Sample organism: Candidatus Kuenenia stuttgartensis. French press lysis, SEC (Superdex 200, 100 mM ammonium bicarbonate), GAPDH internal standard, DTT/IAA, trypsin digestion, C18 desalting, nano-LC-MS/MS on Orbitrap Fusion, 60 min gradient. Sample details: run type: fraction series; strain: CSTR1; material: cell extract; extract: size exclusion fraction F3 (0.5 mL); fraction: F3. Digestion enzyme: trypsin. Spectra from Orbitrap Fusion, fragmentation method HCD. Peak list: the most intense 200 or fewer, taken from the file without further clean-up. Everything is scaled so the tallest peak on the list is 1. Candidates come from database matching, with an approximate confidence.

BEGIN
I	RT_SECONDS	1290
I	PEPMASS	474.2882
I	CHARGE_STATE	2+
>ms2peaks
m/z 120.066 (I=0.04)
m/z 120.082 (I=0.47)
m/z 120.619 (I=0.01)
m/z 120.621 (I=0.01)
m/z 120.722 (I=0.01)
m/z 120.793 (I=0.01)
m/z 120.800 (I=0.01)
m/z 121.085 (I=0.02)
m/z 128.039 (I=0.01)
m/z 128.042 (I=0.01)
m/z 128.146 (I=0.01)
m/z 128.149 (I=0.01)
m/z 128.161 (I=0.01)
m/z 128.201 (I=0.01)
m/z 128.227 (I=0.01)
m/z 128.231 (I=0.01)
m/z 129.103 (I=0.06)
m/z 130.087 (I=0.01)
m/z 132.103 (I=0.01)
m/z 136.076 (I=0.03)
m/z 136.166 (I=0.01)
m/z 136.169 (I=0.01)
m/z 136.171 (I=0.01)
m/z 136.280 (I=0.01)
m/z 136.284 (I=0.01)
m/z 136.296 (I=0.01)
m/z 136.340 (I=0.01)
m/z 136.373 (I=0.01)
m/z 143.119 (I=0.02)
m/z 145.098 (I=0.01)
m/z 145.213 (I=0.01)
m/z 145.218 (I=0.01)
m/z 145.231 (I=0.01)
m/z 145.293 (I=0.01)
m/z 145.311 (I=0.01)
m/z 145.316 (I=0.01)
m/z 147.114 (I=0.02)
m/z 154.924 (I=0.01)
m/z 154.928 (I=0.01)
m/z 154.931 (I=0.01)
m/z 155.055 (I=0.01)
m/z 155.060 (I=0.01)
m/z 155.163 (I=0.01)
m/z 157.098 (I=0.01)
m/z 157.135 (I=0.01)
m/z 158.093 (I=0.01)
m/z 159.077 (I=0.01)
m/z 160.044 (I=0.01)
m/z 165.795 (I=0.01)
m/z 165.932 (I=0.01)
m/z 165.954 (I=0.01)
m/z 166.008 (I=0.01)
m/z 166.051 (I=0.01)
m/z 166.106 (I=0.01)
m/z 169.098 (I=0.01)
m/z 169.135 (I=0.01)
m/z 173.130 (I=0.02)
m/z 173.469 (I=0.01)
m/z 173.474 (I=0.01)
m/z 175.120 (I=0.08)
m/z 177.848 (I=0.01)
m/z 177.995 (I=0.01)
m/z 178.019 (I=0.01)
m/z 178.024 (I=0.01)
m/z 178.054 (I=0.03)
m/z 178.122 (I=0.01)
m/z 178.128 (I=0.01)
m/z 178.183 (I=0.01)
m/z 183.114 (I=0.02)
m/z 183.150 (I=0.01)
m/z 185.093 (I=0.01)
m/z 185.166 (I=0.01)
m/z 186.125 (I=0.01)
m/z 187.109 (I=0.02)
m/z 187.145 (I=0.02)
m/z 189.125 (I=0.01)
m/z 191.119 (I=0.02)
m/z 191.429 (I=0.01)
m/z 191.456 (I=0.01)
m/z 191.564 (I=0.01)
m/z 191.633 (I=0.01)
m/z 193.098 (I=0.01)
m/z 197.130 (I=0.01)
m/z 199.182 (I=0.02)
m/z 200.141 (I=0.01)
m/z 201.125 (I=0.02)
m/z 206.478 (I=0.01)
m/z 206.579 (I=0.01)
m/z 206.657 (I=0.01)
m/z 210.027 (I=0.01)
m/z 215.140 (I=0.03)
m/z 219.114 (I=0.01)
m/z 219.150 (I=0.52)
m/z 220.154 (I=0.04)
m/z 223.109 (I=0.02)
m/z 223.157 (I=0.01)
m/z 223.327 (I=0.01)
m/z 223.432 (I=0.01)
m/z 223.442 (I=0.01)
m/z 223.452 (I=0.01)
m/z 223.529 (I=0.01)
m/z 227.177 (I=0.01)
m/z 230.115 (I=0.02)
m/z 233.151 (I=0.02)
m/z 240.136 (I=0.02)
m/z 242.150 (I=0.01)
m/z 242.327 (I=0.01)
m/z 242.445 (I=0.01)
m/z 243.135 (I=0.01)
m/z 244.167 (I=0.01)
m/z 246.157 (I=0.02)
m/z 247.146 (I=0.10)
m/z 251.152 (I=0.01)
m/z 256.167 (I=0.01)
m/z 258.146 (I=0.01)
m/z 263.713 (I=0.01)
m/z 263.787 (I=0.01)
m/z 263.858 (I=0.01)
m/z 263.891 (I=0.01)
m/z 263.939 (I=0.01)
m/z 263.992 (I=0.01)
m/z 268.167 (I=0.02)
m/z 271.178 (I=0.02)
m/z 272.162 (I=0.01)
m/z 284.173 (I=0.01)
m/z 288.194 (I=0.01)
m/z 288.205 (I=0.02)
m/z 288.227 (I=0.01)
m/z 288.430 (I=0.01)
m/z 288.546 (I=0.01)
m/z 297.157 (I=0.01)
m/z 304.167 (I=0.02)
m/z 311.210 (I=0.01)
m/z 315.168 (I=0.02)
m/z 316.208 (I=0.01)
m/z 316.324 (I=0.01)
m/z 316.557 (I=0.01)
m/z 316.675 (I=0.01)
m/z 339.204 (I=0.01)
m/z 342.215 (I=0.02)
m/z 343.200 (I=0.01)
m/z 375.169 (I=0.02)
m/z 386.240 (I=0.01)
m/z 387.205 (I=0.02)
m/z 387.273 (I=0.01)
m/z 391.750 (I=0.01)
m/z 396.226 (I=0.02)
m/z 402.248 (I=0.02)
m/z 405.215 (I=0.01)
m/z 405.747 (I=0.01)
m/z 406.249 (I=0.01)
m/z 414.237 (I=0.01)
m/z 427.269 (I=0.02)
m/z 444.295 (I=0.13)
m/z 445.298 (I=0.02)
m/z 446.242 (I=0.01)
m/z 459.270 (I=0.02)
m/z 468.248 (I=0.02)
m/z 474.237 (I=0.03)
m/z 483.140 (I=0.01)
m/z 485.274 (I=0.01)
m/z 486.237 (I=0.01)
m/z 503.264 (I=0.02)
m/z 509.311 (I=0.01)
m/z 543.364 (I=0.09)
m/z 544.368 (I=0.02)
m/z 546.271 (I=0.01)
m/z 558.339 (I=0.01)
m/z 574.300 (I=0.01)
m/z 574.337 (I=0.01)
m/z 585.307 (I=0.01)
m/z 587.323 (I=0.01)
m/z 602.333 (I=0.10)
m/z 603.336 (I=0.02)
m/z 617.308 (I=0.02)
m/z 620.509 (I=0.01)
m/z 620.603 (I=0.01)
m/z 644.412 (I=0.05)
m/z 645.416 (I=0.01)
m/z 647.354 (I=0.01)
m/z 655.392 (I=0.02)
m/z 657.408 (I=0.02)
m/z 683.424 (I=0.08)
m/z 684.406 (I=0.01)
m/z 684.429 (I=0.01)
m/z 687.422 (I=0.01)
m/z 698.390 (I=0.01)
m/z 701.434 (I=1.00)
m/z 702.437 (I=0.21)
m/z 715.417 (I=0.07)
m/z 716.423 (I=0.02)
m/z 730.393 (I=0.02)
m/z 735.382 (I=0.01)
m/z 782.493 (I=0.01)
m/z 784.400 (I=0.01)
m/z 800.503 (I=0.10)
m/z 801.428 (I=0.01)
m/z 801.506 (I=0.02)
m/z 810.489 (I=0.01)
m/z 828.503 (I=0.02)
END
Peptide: FVGTVGVIR - firm, 99%
Mods: none
Theoretical neutral mass: 946.5600 Da
Error: +1.9 ppm
Matched intensity: 63%
Cleavages seen: 8 of 8
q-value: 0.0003
Protein match: Putative diguanylate cyclase (KsCSTR_03120, Q1PY13)
Position in protein: 279-287
Measured neutral mass: 946.562 Da
Order not shown by the fragments: none
Peaks accounted for: 701.43 is y7, 219.15 is a2, 120.08 is imm F, 702.44 is y7 iso1, 444.30 is y4, 800.50 is y8, 247.15 is b2, 543.36 is y5, 683.42 is y7-H2O, 175.12 is y1, 129.10 is int VG-CO, 644.41 is y6, 220.15 is a2 iso1, 801.51 is y8 iso1, 173.13 is int TV-CO, 271.18 is y2-NH3, 387.21 is b4-H2O, 240.14 is int VGT-H2O, 342.22 is y7-H2O 2+, 201.13 is int TV, 304.17 is b3, 288.21 is y2, 544.37 is y5 iso1, 315.17 is int GTVG, 427.27 is y4-NH3, 445.30 is y4 iso1, 183.11 is int TV-H2O, 157.10 is int VG, 387.27 is y3, 684.41 is y7-NH3, 645.42 is y6 iso1, 405.22 is b4, 258.15 is int VGT, 782.49 is y8-H2O, 158.09 is y1-NH3, 159.08 is int GT, 684.43 is y7-H2O iso1, 391.75 is y8-H2O 2+, 256.17 is int VGV